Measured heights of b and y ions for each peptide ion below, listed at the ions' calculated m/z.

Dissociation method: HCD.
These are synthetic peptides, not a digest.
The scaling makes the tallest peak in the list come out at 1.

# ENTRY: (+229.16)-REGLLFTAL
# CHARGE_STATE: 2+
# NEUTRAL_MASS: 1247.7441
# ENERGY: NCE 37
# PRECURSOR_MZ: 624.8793
132.1019,0.260 <y1>
203.1390,0.360 <y2>
304.1867,0.070 <y3>
343.2133,0.150 <b4^2>
399.7554,0.470 <b5^2>
473.2896,0.760 <b6^2>
515.3139,0.360 <b2>
523.8134,1.000 <b7^2>
559.3320,0.460 <b8^2>
572.3354,0.030 <b3>
685.4194,0.110 <b4>
798.5035,0.220 <b5>
945.5719,0.140 <b6>
1046.6196,0.070 <b7>
1117.6567,0.030 <b8>
$$$$

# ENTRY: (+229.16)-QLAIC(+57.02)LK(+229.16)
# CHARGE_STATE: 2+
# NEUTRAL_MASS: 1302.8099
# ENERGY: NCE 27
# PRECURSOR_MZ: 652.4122
358.2288,1.000 <b1>
376.2757,0.420 <y1>
471.3128,0.690 <b2>
489.3598,0.190 <y2>
542.3500,0.700 <b3>
649.3904,0.760 <y3>
655.4340,0.560 <b4>
762.4745,0.400 <y4>
815.4647,0.180 <b5>
833.5116,0.500 <y5>
928.5488,0.150 <b6>
946.5957,0.510 <y6>
$$$$

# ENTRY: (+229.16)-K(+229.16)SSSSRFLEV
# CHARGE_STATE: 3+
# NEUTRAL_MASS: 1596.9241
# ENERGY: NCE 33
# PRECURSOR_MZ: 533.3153
118.0863,0.632 <y1>
247.1288,0.263 <y2>
294.2177,1.000 <b1^2>
337.7337,0.474 <b2^2>
381.2497,0.369 <b3^2>
424.7657,0.632 <b4^2>
468.2817,0.421 <b5^2>
507.2813,0.053 <y4>
546.3323,0.263 <b6^2>
619.8665,0.105 <b7^2>
663.3824,0.211 <y5>
676.4086,0.158 <b8^2>
740.9298,0.316 <b9^2>
750.4145,0.105 <y6>
837.4465,0.158 <y7>
924.4785,0.158 <y8>
1011.5106,0.369 <y9>
$$$$

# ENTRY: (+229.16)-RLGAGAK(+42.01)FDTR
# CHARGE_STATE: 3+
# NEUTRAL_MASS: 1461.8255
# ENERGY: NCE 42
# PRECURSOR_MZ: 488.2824
175.1190,0.180 <y1>
193.6393,0.020 <b1^2>
269.6346,0.010 <y4^2>
276.1666,1.000 <y2>
278.6920,0.020 <b3^2>
314.2106,0.010 <b4^2>
342.7213,0.020 <b5^2>
354.6874,0.010 <y5^2>
378.2399,0.020 <b6^2>
386.2713,0.040 <b1>
391.1936,0.050 <y3>
463.2927,0.240 <b7^2>
536.8269,0.060 <b8^2>
538.2620,0.090 <y4>
594.3403,0.510 <b9^2>
684.4354,0.030 <b5>
708.3675,0.060 <y5>
755.4725,0.160 <b6>
779.4046,0.020 <y6>
836.4261,0.030 <y7>
925.5781,0.040 <b7>
1077.5687,0.010 <y10>
$$$$

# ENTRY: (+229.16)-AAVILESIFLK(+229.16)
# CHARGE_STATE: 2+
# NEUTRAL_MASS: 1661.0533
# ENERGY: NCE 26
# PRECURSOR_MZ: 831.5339
301.2073,0.370 <b1>
372.2444,0.400 <b2>
376.2757,0.810 <y1>
471.3128,1.000 <b3>
489.3598,0.420 <y2>
584.3969,0.860 <b4>
636.4282,0.780 <y3>
697.4810,0.570 <b5>
749.5123,0.250 <y4>
826.5236,0.640 <b6>
836.5443,0.670 <y5>
913.5556,0.350 <b7>
965.5869,0.640 <y6>
1026.6396,0.250 <b8>
1078.6710,0.850 <y7>
1173.7081,0.450 <b9>
1191.7550,0.850 <y8>
1286.7921,0.320 <b10>
1290.8235,0.270 <y9>
1361.8606,0.310 <y10>
$$$$